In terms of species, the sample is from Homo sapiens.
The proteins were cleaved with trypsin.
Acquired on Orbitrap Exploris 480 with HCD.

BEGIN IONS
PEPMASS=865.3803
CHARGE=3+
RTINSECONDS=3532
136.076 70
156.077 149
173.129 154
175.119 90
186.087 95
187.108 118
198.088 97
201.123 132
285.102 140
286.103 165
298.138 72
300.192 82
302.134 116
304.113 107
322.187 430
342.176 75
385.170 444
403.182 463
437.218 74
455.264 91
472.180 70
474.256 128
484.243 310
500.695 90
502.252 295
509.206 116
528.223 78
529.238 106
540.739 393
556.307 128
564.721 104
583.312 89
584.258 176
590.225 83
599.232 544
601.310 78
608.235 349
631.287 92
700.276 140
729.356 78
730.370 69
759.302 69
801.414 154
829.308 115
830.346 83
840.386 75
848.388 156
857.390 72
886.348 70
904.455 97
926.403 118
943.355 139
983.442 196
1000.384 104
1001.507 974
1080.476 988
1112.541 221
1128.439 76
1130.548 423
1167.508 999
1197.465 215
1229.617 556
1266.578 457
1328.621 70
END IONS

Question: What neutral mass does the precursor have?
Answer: The calculation (m/z − 1.00728) × 3 returns 2593.119 Da.

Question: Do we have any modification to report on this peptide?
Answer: Yes, specifically oxidation on M1 and carbamidomethylation on C20.

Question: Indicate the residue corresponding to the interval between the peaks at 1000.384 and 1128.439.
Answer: The match is glutamine (Q): gap 128.055, residue mass 128.059.

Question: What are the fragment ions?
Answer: y1 at 175.119, y2 at 322.187, y3 at 437.218, y7 at 926.403, y8 at 983.442, y9 at 1080.476, y9++ at 540.739, y10 at 1167.508, y10++ at 584.258, y11 at 1266.578, b2 at 285.102, b5 at 528.223, b7 at 700.276, b8 at 829.308, b9 at 886.348, b10 at 943.355, b10++ at 472.180, b11 at 1000.384, b11++ at 500.695, b12 at 1128.439, b12++ at 564.721, b13++ at 608.235, b13-H2O at 1197.465, b13-H2O++ at 599.232, SL-CO internal at 173.129, GQ internal at 186.087, VS internal at 187.108, SL internal at 201.123, SLV internal at 300.192

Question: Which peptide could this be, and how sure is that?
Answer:
1) M(ox)HTAAGDEGGGQSLVSPGSC(cam)LEDFR: fairly confident, 95%

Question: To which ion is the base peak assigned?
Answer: m/z 1167.508, ion y10, the last 10 residues (SPGSCLEDFR), charge 1+.

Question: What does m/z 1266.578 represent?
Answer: The peak at m/z 1266.578 is assigned to y11, which represents the last 11 residues (VSPGSCLEDFR), charge 1+.

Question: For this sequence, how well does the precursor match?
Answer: The expected m/z is 865.3797, making the error +0.7 ppm.

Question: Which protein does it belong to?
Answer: Collagen alpha-2(IV) chain (COL4A2, P08572), residues 1627 to 1651.